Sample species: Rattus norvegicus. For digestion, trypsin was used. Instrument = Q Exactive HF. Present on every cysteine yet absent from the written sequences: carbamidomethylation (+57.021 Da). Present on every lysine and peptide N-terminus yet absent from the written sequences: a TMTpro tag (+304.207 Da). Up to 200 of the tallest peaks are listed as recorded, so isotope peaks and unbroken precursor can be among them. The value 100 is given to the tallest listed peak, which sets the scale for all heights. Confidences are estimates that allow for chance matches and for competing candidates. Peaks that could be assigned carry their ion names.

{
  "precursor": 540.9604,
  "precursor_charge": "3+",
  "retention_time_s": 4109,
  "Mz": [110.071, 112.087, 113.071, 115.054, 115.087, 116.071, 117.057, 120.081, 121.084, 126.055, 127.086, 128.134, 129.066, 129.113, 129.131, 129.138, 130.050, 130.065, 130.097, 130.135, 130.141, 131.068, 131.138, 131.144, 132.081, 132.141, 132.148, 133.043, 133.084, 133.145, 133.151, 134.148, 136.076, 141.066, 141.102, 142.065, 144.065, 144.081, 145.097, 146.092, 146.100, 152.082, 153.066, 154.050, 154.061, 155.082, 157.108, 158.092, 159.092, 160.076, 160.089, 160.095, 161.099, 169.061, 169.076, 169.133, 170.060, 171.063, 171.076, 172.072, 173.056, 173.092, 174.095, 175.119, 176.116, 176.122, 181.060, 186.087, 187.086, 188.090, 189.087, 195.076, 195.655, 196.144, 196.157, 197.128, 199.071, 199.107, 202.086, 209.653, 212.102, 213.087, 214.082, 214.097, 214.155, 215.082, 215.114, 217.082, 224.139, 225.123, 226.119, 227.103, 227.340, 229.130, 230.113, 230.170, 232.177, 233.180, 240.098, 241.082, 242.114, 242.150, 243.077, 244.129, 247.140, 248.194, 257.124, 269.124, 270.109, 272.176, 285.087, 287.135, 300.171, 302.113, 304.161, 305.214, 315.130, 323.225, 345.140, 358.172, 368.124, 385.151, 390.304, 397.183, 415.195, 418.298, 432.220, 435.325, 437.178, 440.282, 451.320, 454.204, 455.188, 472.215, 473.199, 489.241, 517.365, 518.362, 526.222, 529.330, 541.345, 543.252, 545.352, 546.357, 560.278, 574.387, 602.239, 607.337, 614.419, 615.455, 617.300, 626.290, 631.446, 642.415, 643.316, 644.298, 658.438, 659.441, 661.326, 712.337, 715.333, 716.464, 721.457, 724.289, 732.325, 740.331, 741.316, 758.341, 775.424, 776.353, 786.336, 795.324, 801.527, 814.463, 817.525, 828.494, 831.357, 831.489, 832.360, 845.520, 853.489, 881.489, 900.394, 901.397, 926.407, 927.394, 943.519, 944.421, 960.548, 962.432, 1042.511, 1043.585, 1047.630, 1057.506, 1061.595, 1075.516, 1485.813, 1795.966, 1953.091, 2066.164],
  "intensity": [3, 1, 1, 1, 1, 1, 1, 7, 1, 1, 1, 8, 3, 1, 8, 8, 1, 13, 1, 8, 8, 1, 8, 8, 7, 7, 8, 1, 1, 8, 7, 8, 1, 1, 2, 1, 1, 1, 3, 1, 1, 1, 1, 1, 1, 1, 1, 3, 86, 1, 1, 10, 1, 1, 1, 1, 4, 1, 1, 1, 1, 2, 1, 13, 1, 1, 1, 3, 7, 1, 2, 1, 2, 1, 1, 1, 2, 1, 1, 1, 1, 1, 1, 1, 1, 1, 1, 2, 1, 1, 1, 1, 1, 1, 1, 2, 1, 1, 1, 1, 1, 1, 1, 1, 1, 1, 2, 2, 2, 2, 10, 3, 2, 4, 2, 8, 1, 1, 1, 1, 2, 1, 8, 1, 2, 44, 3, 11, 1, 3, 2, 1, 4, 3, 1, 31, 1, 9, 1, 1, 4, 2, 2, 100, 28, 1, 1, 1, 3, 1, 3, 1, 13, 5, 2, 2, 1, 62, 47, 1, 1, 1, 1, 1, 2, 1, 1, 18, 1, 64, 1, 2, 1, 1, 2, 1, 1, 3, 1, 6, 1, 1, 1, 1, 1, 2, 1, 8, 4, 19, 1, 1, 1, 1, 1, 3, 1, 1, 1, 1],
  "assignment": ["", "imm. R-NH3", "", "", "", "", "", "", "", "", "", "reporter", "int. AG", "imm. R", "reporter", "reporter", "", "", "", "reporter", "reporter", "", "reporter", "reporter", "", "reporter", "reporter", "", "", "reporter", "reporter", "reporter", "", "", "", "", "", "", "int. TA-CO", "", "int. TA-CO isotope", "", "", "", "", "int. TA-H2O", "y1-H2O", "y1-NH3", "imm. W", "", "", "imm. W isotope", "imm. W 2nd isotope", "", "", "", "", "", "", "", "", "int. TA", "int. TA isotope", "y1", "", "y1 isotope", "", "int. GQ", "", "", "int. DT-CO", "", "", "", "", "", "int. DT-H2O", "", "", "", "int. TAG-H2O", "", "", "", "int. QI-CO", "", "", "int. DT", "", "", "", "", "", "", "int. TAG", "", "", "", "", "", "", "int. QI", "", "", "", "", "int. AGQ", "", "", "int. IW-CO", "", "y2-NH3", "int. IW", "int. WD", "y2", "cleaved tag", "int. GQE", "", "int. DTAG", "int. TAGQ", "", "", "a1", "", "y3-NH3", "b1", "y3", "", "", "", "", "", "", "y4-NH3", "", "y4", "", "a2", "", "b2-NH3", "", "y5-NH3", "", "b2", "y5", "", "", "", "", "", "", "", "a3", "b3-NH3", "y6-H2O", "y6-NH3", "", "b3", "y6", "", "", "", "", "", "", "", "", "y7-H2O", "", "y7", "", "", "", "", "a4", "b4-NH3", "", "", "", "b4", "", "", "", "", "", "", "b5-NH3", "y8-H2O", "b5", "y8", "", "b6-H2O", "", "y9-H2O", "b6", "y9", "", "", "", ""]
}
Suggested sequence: LQIWDTAGQER - less likely; else LQLWDTAGQER - less likely; else IQIWDTAGQER - less likely; else IQLWDTAGQER - less likely